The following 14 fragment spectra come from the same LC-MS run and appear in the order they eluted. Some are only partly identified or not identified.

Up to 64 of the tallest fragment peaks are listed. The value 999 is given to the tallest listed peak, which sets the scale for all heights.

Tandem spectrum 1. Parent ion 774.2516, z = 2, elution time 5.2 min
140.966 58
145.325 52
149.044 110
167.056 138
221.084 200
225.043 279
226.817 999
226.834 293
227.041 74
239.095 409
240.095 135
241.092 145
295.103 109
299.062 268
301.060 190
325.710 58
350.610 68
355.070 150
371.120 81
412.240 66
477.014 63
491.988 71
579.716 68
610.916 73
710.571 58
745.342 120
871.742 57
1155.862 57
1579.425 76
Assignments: none
Rank 1: none found

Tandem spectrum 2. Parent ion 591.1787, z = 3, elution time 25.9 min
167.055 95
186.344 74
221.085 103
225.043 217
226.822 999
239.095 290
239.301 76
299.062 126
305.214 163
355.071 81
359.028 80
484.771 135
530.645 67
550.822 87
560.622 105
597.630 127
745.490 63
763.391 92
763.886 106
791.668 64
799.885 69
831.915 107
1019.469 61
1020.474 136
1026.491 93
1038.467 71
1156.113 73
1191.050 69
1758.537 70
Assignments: none
Rank 1: not identified

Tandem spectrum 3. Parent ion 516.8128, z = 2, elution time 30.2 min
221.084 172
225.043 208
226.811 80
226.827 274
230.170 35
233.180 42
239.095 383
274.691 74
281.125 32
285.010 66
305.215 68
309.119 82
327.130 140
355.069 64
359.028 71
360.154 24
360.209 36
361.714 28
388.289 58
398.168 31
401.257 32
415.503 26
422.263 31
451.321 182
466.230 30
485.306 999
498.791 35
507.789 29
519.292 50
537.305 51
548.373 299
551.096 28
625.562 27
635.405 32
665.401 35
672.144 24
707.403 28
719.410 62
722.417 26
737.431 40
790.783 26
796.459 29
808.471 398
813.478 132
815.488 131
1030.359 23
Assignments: none
Rank 1: no confident match

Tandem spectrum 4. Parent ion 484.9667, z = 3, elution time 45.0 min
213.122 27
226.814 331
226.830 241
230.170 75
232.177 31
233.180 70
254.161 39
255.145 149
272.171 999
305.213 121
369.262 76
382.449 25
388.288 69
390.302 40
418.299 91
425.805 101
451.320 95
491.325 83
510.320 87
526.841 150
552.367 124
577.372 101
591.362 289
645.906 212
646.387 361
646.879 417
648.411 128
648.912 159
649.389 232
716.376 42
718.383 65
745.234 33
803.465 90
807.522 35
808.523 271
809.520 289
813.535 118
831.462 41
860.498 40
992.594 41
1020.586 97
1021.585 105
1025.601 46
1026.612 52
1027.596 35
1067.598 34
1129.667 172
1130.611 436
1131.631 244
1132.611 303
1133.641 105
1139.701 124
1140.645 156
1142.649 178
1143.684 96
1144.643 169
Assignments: 254.161 -> y2-H2O | 255.145 -> y2-NH3 | 272.171 -> y2 | 305.213 -> intact tag | 369.262 -> b1^2 | 425.805 -> b2^2 | 491.325 -> b3^2 | 526.841 -> b4^2 | 591.362 -> b5^2 | 716.376 -> y6
Rank 1: (tmtpro)-K(tmtpro)IMAEPR 65%; alternatively anything else 35%

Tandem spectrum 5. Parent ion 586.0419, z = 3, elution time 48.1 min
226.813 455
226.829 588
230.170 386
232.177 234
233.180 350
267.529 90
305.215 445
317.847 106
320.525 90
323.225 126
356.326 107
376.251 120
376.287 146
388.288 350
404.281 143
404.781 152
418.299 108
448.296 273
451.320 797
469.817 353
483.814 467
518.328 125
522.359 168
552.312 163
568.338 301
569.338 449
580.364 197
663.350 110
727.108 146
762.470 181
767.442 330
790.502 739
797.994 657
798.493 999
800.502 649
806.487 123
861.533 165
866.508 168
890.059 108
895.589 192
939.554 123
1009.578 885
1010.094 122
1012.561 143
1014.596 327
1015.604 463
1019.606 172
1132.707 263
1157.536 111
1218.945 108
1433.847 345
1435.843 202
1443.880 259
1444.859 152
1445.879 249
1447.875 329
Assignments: 305.215 -> intact tag | 404.781 -> b2^2 | 448.296 -> b3^2 | 451.320 -> y1 | 580.364 -> y2 | 861.533 -> y5 | 895.589 -> b3 | 1019.606 -> y7
Rank 1: (tmtpro)-K(tmtpro)ASPIAEK(tmtpro) 65%; alternatively anything else 35%

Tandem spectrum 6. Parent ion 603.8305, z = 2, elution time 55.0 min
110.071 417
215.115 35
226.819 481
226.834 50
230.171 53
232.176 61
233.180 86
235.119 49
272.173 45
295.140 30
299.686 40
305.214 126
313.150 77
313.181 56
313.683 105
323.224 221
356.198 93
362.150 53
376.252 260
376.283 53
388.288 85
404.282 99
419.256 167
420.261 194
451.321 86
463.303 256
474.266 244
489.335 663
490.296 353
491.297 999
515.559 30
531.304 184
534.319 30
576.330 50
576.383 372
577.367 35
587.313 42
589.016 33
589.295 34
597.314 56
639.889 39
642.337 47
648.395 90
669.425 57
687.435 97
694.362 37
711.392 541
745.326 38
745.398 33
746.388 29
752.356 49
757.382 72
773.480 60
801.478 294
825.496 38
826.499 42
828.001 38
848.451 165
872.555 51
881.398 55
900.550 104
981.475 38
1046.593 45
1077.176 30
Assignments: none
Rank 1: unknown

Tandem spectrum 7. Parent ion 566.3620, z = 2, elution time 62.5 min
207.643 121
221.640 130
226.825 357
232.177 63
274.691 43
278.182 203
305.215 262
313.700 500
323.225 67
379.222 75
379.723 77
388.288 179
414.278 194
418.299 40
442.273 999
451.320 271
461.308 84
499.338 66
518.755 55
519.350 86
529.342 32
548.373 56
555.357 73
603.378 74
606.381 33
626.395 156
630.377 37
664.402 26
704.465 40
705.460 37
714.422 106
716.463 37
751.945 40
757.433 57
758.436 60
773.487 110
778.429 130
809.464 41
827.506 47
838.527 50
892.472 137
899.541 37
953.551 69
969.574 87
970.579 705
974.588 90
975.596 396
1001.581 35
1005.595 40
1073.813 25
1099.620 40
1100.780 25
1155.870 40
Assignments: 305.215 -> intact tag | 418.299 -> b1 | 529.342 -> y5 | 603.378 -> b3 | 714.422 -> y7 | 716.463 -> b4 | 773.487 -> b5
Rank 1: (tmtpro)-LGQLGIAR 40%; alternatively anything else 60%

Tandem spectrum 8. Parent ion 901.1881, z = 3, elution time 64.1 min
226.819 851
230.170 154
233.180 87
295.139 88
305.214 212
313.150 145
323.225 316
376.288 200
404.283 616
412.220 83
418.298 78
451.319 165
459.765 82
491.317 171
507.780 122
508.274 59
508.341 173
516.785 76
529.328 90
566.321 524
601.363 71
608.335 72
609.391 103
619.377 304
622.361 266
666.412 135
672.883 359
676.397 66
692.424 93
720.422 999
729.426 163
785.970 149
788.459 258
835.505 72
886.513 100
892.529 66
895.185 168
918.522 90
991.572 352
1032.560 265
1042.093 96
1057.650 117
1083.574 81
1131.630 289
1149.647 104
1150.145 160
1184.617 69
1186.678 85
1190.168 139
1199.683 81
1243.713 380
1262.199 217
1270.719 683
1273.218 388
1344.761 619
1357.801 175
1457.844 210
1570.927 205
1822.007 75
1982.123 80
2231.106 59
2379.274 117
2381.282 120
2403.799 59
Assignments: none
Rank 1: unknown

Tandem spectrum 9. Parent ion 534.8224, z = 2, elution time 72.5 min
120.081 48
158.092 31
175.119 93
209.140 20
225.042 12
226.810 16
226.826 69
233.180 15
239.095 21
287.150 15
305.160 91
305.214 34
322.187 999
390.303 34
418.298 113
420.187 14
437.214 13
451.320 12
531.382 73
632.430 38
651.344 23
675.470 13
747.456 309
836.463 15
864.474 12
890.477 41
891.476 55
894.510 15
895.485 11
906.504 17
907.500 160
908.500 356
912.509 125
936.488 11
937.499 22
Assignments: none
Rank 1: no peptide assigned

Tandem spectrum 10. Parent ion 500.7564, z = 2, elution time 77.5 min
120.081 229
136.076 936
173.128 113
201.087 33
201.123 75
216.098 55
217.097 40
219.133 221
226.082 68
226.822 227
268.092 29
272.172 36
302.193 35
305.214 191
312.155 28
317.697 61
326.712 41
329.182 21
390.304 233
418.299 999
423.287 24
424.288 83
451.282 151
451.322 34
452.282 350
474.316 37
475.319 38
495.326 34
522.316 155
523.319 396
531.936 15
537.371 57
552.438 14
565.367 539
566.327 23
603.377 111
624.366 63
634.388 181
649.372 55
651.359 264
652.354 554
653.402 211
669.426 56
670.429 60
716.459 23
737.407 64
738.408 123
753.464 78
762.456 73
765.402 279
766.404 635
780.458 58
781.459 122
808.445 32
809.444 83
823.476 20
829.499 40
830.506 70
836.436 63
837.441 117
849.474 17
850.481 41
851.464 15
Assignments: none
Rank 1: no peptide assigned

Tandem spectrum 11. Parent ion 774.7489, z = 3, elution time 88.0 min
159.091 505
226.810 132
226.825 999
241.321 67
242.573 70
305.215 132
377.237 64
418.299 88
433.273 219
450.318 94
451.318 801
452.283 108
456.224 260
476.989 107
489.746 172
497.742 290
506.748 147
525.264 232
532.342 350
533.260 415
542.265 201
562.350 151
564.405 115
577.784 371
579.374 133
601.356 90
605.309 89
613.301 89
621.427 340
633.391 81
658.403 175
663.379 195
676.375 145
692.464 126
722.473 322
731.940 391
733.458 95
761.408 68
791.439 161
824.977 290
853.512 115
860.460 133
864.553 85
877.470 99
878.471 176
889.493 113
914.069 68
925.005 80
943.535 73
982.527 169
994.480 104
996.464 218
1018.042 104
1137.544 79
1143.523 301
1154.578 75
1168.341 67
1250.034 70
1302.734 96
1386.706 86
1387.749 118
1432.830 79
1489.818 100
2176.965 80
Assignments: 305.215 -> intact tag | 451.318 -> y1 | 452.283 -> b1 | 564.405 -> y2 | 621.427 -> y3 | 722.473 -> y4 | 853.512 -> y5 | 1137.544 -> b8-NH3 | 1154.578 -> b8
Rank 1: (tmtpro)-FEDQATSAAMLMTGIK(tmtpro) 90%
Mods: a TMTpro tag on the N-terminus and a TMTpro tag on K16; Share of listed intensity explained: 18%; Bond coverage: 7 of 15; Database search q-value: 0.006

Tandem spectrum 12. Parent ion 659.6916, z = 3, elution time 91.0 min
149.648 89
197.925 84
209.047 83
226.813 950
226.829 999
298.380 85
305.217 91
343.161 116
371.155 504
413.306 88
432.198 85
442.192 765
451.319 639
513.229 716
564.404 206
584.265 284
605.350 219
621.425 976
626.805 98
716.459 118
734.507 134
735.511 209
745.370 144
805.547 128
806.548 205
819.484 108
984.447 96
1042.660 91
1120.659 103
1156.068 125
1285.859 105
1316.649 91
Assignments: none
Rank 1: no reliable match

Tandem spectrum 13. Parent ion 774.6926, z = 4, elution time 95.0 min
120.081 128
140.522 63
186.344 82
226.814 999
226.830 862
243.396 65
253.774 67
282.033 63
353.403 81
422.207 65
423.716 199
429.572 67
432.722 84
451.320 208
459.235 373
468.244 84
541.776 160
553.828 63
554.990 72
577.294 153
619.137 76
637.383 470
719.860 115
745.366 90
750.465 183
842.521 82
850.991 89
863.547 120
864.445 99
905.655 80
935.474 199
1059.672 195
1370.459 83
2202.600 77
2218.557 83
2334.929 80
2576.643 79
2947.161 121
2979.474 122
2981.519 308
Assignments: 120.081 -> immonium F | 451.320 -> y1 | 637.383 -> y3 | 750.465 -> y4 | 863.547 -> y5 | 864.445 -> b6 | 935.474 -> b7 | 1059.672 -> y7
Rank 1: (tmtpro)-DGTQGTAFAEVGIVTAITPVLLGEK(tmtpro) 90%
Mods: a TMTpro tag on the N-terminus and a TMTpro tag on K25; Share of listed intensity explained: 24%; Bond coverage: 7 of 24; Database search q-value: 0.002

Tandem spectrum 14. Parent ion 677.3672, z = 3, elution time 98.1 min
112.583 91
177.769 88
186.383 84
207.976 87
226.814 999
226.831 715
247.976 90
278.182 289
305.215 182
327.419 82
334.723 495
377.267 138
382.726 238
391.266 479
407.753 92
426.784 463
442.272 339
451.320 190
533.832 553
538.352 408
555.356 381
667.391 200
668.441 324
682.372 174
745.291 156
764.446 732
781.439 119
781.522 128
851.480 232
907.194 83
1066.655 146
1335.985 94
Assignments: none
Rank 1: no confident match
Seems to contain ions of: (tmtpro)-HILIAVDLSPESK(tmtpro)/3 at m/z 677.41, with 451.320 -> y1 | 538.352 -> y2 | 555.356 -> b2 | 667.391 -> y3 | 668.441 -> b3 | 764.446 -> y4 | 781.522 -> b4 | 851.480 -> y5 | 1066.655 -> b7

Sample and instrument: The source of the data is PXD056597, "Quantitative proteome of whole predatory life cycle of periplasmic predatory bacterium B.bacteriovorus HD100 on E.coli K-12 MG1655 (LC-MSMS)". The origin of the sample is Bdellovibrio bacteriovorus HD100. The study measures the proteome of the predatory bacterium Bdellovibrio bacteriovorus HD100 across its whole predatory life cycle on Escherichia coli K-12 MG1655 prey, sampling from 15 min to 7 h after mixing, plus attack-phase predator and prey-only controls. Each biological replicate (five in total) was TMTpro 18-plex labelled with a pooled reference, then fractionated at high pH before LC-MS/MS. The sample: strain: HD100 and K-12 MG1655; material: cell pellet; genotype: wild type; medium: Ca/HEPES buffer. Proteolytic enzyme: trypsin. Spectra from Orbitrap Fusion Lumos.